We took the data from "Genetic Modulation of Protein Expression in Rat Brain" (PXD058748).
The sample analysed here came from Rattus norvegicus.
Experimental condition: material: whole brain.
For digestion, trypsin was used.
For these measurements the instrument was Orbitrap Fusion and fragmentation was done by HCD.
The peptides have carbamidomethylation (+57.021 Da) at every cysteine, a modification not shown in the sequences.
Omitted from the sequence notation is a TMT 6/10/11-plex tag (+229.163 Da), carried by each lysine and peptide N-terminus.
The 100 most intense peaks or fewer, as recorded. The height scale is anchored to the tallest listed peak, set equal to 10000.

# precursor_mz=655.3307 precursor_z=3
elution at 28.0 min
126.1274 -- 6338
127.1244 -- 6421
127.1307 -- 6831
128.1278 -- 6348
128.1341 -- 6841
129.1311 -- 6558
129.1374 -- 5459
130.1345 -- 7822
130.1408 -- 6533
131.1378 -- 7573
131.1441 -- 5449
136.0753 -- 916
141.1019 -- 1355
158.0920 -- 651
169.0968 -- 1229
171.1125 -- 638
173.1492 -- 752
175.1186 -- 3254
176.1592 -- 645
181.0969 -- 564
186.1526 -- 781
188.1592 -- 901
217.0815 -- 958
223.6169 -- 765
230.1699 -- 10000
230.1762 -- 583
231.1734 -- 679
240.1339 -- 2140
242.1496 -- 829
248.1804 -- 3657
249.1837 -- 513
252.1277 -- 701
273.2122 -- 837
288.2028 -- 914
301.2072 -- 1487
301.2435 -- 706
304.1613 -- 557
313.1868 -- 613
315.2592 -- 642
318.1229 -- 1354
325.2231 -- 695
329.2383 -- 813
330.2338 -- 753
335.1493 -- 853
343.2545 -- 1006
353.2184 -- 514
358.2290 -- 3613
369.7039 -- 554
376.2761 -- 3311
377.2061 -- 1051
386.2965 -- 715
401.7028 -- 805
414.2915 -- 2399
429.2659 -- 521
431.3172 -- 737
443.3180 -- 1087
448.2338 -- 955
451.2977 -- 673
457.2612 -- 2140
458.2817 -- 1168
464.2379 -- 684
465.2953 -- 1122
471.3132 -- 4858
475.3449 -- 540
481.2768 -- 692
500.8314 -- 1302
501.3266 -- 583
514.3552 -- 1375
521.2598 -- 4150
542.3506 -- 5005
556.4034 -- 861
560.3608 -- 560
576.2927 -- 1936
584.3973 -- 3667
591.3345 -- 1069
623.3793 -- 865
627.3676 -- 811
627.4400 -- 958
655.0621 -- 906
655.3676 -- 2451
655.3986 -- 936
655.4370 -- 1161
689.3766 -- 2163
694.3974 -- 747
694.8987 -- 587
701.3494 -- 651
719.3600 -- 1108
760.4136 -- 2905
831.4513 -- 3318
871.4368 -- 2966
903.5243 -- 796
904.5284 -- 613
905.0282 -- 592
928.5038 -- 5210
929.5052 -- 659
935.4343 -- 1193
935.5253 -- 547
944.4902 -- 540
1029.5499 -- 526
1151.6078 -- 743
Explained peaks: 126.13 is reporter ion, 127.12 is reporter ion, 127.13 is reporter ion, 128.13 is reporter ion, 128.13 is reporter ion, 129.13 is reporter ion, 129.14 is reporter ion, 130.13 is reporter ion, 130.14 is reporter ion, 131.14 is reporter ion, 131.14 is reporter ion, 158.09 is y1-NH3, 175.12 is y1, 230.17 is whole tag, 231.17 is whole tag isotope, 240.13 is PAA internal, 313.19 is AIQ internal, 318.12 is y2-NH3, 335.15 is y2, 353.22 is PAAI internal, 377.21 is b1, 448.23 is y3, 457.26 is b3-CH4SO, 464.24 is b2, 481.28 is PAAIQ internal, 521.26 is b3, 576.29 is y4, 689.38 is y5, 701.35 is b5-H2O, 719.36 is b5, 760.41 is y6, 831.45 is y7, 871.44 is b7-CH4SO, 928.50 is y8, 929.51 is y8 isotope, 935.43 is b7, 1029.55 is y9
First choice: M[Oxidation]SGPTTDTPAAIQICR 0.99
Molecular formula: C78[13C]4H139N22[15N]O28S2; Theoretical neutral mass: 1962.9706 Da; Matched intensity: 63%; Backbone bonds with an ion: 13 of 15; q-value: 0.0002; Order not fixed by the main ion series: P4-T5, T6-D7